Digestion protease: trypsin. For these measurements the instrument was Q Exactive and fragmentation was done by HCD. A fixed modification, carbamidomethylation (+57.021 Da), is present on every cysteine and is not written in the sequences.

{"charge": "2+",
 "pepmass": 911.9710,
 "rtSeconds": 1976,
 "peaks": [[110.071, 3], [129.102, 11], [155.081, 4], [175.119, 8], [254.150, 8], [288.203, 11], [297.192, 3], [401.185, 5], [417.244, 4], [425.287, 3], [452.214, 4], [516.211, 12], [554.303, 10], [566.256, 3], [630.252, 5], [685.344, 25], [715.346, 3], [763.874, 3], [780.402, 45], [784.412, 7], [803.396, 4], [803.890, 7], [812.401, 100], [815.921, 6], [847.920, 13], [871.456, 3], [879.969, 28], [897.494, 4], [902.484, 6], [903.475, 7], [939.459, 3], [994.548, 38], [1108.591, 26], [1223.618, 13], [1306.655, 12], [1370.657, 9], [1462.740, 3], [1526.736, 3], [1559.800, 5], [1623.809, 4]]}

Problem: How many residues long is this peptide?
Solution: Number of residues: 16.

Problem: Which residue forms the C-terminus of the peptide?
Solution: Residue: arginine (R).

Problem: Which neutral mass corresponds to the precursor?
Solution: 1821.927 Da, which is the difference m/z − 1.00728 multiplied by 2.

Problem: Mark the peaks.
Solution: 175.119 is y(1), 288.203 is y(2), 417.244 is y(3), 554.303 is y(4), 685.344 is y(5), 784.412 is y(6), 897.494 is y(7), 994.548 is y(8), 1108.591 is y(9), 1223.618 is y(10), 1370.657 is y(11), 1526.736 is y(13), 763.874 is y(13)²⁺, 812.401 is y(14)²⁺, 847.920 is y(15)²⁺, 297.192 is b(3), 715.346 is b(7), 1306.655 is y(11)-CH4SO, 1462.740 is y(13)-CH4SO, 1559.800 is y(14)-CH4SO, 780.402 is y(14)-CH4SO²⁺, 803.396 is y(14)-H2O²⁺, 803.890 is y(14)-NH3²⁺, 815.921 is y(15)-CH4SO²⁺, 879.969 is precursor-CH4SO²⁺, 155.081 is int. PG, 254.150 is int. PGV, 401.185 is int. PGVM[Oxidation], 516.211 is int. PGVM[Oxidation]D, 630.252 is int. PGVM[Oxidation]DN, 110.071 is immonium H

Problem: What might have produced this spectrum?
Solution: KAPGVM[Oxidation]DNPLVMHQ[Deamidated]LR
Posterior probability: 0.99
Could also be: nothing close